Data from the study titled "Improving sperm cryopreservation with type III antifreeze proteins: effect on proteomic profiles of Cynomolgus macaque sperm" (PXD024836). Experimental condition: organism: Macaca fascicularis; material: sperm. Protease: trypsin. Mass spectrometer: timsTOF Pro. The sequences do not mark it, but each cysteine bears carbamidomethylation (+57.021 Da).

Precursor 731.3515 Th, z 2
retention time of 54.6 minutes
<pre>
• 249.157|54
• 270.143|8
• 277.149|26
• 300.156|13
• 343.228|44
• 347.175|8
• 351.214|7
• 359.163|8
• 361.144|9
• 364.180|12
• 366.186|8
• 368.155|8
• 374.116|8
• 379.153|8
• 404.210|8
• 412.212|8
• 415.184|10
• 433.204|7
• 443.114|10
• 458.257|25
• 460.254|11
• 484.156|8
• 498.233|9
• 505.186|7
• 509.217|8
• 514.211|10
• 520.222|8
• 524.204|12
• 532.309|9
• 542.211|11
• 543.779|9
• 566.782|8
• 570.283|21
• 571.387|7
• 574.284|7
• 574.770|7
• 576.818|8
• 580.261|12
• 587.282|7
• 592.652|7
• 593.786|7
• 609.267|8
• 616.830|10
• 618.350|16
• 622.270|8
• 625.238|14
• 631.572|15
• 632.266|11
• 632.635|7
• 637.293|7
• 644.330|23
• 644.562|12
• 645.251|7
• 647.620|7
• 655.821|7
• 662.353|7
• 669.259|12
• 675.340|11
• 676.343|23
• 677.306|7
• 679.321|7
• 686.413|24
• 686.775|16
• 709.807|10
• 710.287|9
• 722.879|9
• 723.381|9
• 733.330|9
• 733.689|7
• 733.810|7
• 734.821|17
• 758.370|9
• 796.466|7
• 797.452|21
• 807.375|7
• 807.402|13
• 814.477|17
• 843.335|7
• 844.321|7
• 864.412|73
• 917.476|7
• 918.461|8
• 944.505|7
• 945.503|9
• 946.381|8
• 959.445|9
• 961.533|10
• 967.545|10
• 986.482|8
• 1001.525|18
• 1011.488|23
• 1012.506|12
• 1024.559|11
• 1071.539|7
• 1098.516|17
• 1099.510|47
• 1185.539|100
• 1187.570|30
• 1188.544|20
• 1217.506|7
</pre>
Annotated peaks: y3 +PVK at 343.228, y4 +D at 458.257, y5 +W at 644.330, y6 +Y at 807.402, y6 2+ at 404.210, y7 +G at 864.412, y8 +F at 1011.488, y9 +S at 1098.516, y10 +S at 1185.539, b2 +YI at 277.149, b3 +S at 364.180, b4-H2O at 433.204, b5-H2O at 580.261, b6-H2O at 637.293, a2 at 249.157, FGY internal at 368.155
Proposed peptide: YISSFGYWDPVK [almost certain]
Mods: none
Chemical formula: C72H96N14O19
Monoisotopic mass: 1460.6976 Da
Precursor mass error: -6.3 ppm
Share of listed intensity explained: 34%
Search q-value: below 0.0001
Order not fixed by the main ion series: Y1-I2, P10-K12